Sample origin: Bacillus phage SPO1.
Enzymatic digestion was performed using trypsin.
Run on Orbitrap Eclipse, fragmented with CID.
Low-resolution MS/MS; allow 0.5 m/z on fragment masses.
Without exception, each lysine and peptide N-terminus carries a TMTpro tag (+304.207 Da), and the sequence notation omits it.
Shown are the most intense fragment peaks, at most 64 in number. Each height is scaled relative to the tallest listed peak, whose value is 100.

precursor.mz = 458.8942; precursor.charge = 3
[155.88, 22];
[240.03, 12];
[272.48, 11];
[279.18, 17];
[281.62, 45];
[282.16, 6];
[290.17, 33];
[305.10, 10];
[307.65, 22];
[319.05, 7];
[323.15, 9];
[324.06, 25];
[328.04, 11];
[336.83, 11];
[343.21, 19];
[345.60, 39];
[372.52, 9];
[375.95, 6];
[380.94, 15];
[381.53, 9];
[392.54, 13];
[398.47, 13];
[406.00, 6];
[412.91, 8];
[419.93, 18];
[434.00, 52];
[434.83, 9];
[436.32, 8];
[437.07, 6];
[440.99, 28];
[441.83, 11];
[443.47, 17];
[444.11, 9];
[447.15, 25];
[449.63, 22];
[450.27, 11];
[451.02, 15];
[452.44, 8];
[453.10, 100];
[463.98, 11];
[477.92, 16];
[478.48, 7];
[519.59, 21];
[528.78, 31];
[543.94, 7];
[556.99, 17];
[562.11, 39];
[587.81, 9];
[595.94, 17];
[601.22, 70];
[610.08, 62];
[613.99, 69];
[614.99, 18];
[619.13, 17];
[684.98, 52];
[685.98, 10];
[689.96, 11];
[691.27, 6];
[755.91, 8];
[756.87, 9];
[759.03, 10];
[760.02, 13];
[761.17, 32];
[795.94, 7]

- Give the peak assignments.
  155.88 (y1 +H); 319.05 (y2 +Y); 419.93 (y3 +T); 556.99 (y4 +H); 279.18 (y4^2); 613.99 (y5 +G); 307.65 (y5^2); 684.98 (y6 +A); 343.21 (y6^2); 434.00 (b1 +E); 562.11 (b2 +Q); 281.62 (b2^2); 345.60 (b3^2 +Q); 761.17 (b4 +A); 380.94 (b4^2); 478.48 (b6^2 +GH); 528.78 (b7^2 +T); 610.08 (b8^2 +Y); 519.59 (b7-H2O^2); 601.22 (b8-H2O^2); 406.00 (a1); 434.83 (b1+i); 614.99 (y5+i); 685.98 (y6+i)

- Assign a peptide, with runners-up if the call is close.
  EQQAGHTYH
Estimated confidence: 0.99

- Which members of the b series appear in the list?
  b1, b2, b3, b4, b6, b7 and b8.